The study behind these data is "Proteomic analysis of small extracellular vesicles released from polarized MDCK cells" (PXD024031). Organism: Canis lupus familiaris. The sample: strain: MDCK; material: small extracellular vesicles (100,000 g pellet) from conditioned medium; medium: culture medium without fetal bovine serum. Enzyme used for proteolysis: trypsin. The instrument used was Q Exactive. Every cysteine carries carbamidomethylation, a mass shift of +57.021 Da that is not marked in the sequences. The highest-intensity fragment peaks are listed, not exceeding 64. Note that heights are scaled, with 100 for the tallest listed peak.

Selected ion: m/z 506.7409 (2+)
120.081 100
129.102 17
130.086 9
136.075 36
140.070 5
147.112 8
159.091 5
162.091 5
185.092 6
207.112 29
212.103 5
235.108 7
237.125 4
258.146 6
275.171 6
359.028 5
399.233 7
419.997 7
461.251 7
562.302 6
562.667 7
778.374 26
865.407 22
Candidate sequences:
  FSSETWQK, probability 0.99
Formula: C46H65N11O15 | Theoretical neutral mass: 1011.4662 Da | Matched intensity: 74% | Bonds covered: 6 of 7 | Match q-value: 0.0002 | Source protein: Putative protein-lysine deacylase ABHD14B (ABHD14B, A0A8C0TM49) | Measured neutral mass: 1011.467 Da
Peak assignments:
  120.081 imm(F)
  129.102 y1-H2O
  130.086 y1-NH3
  147.112 y1
  159.091 imm(W)
  207.112 a2
  235.108 b2
  258.146 y2-NH3
  275.171 y2
  461.251 y3
  562.302 y4
  778.374 y6
  865.407 y7